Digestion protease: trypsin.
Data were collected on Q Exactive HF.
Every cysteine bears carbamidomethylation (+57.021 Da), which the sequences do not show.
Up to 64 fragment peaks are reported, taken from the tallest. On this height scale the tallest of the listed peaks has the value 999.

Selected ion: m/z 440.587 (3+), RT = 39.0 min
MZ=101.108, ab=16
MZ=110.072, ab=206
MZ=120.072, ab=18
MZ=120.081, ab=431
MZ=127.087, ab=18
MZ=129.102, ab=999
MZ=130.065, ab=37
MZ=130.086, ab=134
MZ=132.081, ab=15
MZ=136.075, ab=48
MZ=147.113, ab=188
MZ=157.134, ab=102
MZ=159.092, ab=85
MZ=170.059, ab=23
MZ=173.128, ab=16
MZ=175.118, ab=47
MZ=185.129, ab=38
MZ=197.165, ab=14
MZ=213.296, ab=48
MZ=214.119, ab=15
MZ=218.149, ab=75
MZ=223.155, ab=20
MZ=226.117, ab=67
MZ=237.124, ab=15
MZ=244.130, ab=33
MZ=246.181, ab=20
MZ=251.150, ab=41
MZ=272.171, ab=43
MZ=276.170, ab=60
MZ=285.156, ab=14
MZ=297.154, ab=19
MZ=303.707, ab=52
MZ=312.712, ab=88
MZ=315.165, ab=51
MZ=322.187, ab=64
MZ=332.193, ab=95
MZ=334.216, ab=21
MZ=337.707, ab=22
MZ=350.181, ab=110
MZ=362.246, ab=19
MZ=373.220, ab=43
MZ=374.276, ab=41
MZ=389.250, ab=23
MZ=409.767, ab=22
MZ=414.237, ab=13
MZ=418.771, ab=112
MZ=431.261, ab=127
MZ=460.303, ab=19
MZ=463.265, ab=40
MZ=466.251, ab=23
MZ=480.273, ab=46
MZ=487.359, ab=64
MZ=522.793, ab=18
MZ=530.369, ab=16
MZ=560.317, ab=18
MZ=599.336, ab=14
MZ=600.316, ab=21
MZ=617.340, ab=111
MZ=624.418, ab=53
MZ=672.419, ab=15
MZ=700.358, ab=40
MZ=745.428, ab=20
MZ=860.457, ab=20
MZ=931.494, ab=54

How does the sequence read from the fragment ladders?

Charge 3+ and m/z 440.587 put the neutral mass of the precursor at 1318.739 Da.

y ions, from the C-terminus, starting at water plus a proton (19.018):
y1 147.113: +128.095 = K
y2 218.149: +71.036 = A
y3 332.193: +114.044 = N
y4 431.261: +99.068 = V
y5 617.340: +186.079 = W
y6 745.428: +128.088 = K
y7 860.457: +115.029 = D
y8 931.494: +71.037 = A
How far from the last y ion to MH+? 388.25 = residues left unassigned

b ladder (N-terminus first), start = proton (1.007):
b2 276.170: +275.163 = tentatively F + K, order unknown
b3 389.250: +113.080 = L/I

Putting the steps together: (275.163 Da)LADKWVNAK. This is not a full sequence. I and L are not distinguished.

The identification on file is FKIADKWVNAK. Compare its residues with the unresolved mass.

- FK: calculated 275.163, observed 275.163
Calculated mass 1318.740 Da; observed 1318.739 Da.

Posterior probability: 0.99
Interpreted peaks: [(147.113, "y1"), (218.149, "y2"), (332.193, "y3"), (431.261, "y4"), (617.340, "y5"), (745.428, "y6"), (373.220, "y6++"), (860.457, "y7"), (931.494, "y8"), (466.251, "y8++"), (522.793, "y9++"), (276.170, "b2"), (389.250, "b3"), (129.102, "y1-H2O"), (130.086, "y1-NH3"), (315.165, "y3-NH3"), (414.237, "y4-NH3"), (600.316, "y5-NH3"), (285.156, "int. VNA"), (101.108, "imm. K"), (120.081, "imm. F"), (159.092, "imm. W")]